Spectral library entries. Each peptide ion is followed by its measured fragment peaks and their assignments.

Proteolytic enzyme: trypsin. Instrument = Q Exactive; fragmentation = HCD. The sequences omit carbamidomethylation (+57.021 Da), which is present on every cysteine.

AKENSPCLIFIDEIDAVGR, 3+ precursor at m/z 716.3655
[171.08,12.2]
[175.12,14.0] y1
[183.15,6.2]
[199.18,6.2] internal-LI-CO
[201.12,5.9] internal-ID-CO
[227.18,7.7] internal-LI
[229.12,7.9] internal-ID
[232.14,11.9] y2
[233.17,19.4] internal-IF-CO
[244.17,6.5]
[245.08,6.9] internal-DE
[261.16,10.7] internal-IF
[290.08,9.7]
[311.17,4.9] b3-H2O
[331.21,7.8] y3
[358.16,6.0] internal-IDE
[371.17,5.3] internal-PCL
[376.19,8.0] internal-FID
[402.25,27.0] y4
[418.14,5.4]
[436.72,4.9]
[442.20,8.5] b8-NH3++
[450.72,6.6] b8++
[484.26,6.1] internal-PCLI
[489.18,10.7]
[493.27,4.7]
[498.75,7.1] b9-NH3++
[507.26,7.0] b9++
[517.27,44.6] y5
[530.26,7.2] b5
[580.79,5.6] b10++
[630.36,33.8] y6
[637.35,6.6]
[659.38,5.9]
[677.32,5.6]
[696.33,5.5]
[730.41,12.0]
[734.34,8.7]
[741.40,4.8]
[759.40,30.4] y7
[787.34,13.6] b7
[788.36,4.9]
[808.34,6.1]
[829.49,17.5]
[833.41,9.4]
[856.42,6.6] y8-H2O
[874.43,100.0] y8
[879.38,8.2]
[882.41,4.6] b8-H2O
[883.40,5.1] b8-NH3
[900.42,34.6] b8
[942.57,11.2]
[952.50,9.2]
[975.52,5.8]
[987.51,41.2] y9
[992.46,4.6]
[996.49,6.1] b9-NH3
[1013.50,35.4]
[1047.49,6.1]
[1134.58,52.1] y10
[1141.66,7.3]
[1160.58,23.6] b10
[1247.66,7.7] y11
[1273.68,6.4]
Chance of being right: 99%

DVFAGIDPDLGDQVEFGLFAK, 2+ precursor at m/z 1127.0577
[170.64,4.9]
[170.76,4.1]
[187.11,13.7] a2
[191.12,5.1] internal-FA-CO
[213.09,5.5] internal-DP
[215.10,28.6] b2
[218.15,9.2] y2
[219.11,11.8] internal-FA
[242.15,4.0] internal-AGI
[247.14,4.7] internal-VF
[276.13,12.8] internal-FAG
[283.17,3.8]
[286.14,9.7] internal-GID
[317.15,10.0]
[318.18,3.9] internal-VFA
[328.11,6.0] internal-DPD
[343.16,6.9] internal-DQV
[346.18,7.3]
[357.18,27.7] internal-QVE
[361.22,9.1]
[362.17,50.9] b3
[365.22,17.9] y3
[389.22,4.6] internal-FAGI
[391.16,10.9]
[403.20,10.9]
[430.23,5.9]
[433.21,23.6] b4
[441.20,3.7] internal-IDPD
[445.21,5.1]
[458.24,3.8]
[462.23,15.2] a5
[472.22,6.4] b5-H2O
[478.30,3.9] y4
[486.23,6.0]
[490.23,60.4] b5
[498.22,7.4] internal-PDLGD
[501.27,5.7]
[504.25,31.7] internal-QVEF
[535.32,18.3] y5
[558.29,6.6]
[575.32,13.6] a6
[603.31,17.4] b6
[682.40,20.3] y6
[718.34,7.5] b7
[725.35,4.5]
[768.39,27.6] y14++
[811.43,20.9] y7
[825.90,5.0] y15++
[854.39,4.8]
[910.50,8.1] y8
[1001.46,3.8]
[1021.53,3.7] y9-NH3
[1038.56,12.6] y9
[1153.59,7.8] y10
[1171.56,4.0]
[1210.61,35.9] y11
[1323.70,18.0] y12
[1438.72,8.1] y13
[1535.78,100.0] y14
[1633.79,4.1]
[1650.80,52.1] y15
[1763.88,6.1] y16
[1820.91,14.8] y17
[1891.95,3.9] y18
Chance of being right: 99%